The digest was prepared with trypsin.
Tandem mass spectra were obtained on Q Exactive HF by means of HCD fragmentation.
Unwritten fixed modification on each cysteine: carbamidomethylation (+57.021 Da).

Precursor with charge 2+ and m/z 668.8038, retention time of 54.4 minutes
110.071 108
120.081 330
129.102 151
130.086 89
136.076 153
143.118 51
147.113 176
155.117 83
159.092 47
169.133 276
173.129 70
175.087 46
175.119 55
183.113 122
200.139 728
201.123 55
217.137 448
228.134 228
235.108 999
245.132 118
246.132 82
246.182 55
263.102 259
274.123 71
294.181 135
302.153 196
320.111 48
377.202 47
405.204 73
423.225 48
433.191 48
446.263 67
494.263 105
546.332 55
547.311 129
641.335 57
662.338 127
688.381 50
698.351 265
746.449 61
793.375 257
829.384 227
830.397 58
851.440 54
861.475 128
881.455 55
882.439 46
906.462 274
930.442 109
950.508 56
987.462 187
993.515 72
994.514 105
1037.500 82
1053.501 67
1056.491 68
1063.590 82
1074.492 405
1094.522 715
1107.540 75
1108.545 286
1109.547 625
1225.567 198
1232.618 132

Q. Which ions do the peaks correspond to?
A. 147.113 y1 +K | 294.181 y2 +F | 423.225 y3 +E | 494.263 y4 +A | 641.335 y5 +F | 698.351 y6 +G | 829.384 y7 +M | 930.442 y8 +T | 987.462 y9 +G | 1074.492 y10 +S | 263.102 b2 +DF | 129.102 y1-H2O | 130.086 y1-NH3 | 1056.491 y10-H2O | 235.108 a2 | 120.081 Imm-F

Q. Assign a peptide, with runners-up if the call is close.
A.
1. DFSGTMGFAEFK [90%]

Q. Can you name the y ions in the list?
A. y1, y2, y3, y4, y5, y6, y7, y8, y9 and y10.

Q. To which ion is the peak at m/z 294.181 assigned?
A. That peak, m/z 294.181, is y2: the last 2 residues (FK), charge 1+.

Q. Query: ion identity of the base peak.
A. Ion: a2. m/z: 235.108. Corresponds to the first 2 residues (DF), charge 1+, minus CO.

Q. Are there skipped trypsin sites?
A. Zero missed sites.